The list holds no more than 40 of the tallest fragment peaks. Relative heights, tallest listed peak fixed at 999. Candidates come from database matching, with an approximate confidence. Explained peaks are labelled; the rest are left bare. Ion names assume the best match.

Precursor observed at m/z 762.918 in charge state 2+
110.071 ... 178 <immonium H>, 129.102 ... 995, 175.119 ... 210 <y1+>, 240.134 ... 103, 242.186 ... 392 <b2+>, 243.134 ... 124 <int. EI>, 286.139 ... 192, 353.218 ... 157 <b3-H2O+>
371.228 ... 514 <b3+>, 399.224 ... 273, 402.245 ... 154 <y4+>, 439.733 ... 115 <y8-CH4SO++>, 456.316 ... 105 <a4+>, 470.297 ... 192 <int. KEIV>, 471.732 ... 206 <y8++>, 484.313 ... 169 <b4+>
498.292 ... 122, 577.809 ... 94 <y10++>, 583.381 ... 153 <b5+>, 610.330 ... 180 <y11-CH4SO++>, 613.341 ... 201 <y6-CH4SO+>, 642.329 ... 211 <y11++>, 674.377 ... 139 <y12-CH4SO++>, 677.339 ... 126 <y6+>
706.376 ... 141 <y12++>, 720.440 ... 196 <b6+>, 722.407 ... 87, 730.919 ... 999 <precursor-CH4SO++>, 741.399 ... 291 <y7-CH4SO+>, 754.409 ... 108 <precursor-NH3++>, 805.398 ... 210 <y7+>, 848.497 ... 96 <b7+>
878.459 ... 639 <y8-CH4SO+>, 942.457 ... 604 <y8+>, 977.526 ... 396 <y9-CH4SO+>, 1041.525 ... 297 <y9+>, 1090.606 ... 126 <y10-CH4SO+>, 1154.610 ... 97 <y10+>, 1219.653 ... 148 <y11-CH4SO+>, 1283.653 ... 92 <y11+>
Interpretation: LKEIVHQQM(+15.99)GGLR
Confidence in the match: 0.99
PTMs: oxidation on M9
Molecular formula: C65H113N21O19S
Calculated monoisotopic mass: 1523.8242 Da
Intensity explained: 82%
Protein match: Inosine-5'-monophosphate dehydrogenase (guaB, B6EGZ5)
Position in protein: 427-439
Residues whose order the peaks leave open: Q8-M9, G10-L12

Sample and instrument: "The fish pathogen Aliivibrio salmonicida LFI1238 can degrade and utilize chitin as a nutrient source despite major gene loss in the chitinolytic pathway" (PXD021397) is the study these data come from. Source organism: Aliivibrio salmonicida LFI1238. Recorded for this sample: strain: LFI1238; medium: minimal medium with 1% beta-chitin as sole carbon source; time: mid-exponential phase. Digestion protease: trypsin. Fragmentation was carried out by HCD, with Q Exactive as the instrument.